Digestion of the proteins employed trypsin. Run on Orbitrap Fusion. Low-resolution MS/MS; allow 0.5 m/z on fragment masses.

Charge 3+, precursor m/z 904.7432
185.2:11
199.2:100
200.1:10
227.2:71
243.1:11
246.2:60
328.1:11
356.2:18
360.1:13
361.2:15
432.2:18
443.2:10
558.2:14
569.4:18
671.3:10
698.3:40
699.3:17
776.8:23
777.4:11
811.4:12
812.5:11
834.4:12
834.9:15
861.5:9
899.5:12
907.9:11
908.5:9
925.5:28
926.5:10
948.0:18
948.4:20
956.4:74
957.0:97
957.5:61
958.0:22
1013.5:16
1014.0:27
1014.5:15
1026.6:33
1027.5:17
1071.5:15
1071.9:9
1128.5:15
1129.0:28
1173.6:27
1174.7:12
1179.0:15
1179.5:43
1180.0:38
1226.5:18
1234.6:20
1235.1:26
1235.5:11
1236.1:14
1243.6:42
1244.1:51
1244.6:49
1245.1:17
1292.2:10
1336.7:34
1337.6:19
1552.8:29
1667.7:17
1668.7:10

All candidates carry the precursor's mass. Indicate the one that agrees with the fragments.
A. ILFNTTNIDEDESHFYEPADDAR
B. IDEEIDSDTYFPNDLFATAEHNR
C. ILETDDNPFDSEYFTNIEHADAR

Choice C, ILETDDNPFDSEYFTNIEHADAR. The counts of b and y ions that match are 5 for A, 1 for B and 22 for C.

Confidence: 99%
Annotation: 199.2 is a2, 227.2 is b2, 246.2 is y2, 356.2 is b3, 361.2 is y3, 432.2 is y4, 569.4 is y5, 698.3 is y6, 699.3 is y6 isotope, 776.8 is y13++, 811.4 is y7, 834.4 is y14++, 907.9 is y15++, 925.5 is y8, 926.5 is y8 isotope, 956.4 is y16++, 1013.5 is y17++, 1026.6 is y9, 1128.5 is y19++, 1173.6 is y10, 1174.7 is y10 isotope, 1179.0 is y20++, 1243.6 is y21++, 1336.7 is y11, 1337.6 is y11 isotope, 1552.8 is y13, 1667.7 is y14, 1668.7 is y14 isotope